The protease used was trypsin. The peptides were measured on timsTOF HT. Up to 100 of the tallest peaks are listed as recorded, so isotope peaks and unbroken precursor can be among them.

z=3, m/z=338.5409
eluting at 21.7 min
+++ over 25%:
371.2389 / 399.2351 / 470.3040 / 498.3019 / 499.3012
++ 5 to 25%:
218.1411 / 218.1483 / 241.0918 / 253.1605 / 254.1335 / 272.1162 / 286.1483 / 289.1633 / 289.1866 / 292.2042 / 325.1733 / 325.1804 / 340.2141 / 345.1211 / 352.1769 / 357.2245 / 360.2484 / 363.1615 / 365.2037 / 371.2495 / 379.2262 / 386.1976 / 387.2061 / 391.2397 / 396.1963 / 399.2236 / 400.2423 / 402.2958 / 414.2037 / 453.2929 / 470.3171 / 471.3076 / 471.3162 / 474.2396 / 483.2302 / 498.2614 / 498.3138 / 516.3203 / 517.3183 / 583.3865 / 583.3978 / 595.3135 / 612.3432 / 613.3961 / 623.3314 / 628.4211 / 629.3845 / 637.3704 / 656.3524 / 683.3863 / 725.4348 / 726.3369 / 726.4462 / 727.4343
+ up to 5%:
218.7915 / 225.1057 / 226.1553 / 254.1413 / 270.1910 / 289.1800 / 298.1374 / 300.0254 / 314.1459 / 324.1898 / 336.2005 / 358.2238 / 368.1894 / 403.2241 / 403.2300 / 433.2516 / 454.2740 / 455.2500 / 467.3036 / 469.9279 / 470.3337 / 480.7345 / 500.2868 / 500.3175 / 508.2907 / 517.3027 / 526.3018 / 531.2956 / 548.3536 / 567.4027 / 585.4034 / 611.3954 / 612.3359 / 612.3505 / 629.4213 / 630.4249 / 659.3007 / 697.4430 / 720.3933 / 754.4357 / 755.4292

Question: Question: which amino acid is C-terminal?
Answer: Lysine, i.e. K.

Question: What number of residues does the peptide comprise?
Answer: Residues: 9.

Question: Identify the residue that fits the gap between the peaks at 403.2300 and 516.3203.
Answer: It works out to 113.0903, which fits leucine or isoleucine (L/I) (residue mass 113.0841).

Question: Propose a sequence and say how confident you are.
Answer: IREVLNAAK, 0.95

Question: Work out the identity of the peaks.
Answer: 218.1483 y2; 270.1910 b2; 289.1866 y3; 371.2389 a3; 386.1976 y4-NH3; 399.2351 b3; 403.2300 y4; 498.3019 b4; 499.3012 b4 iso1; 516.3203 y5; 611.3954 b5; 725.4348 b6

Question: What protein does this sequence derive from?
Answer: Uncharacterized protein (NEF87_004594, A0ABY6HXQ7), residues 152 to 160.

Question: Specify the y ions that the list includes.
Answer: y2, y3, y4 and y5.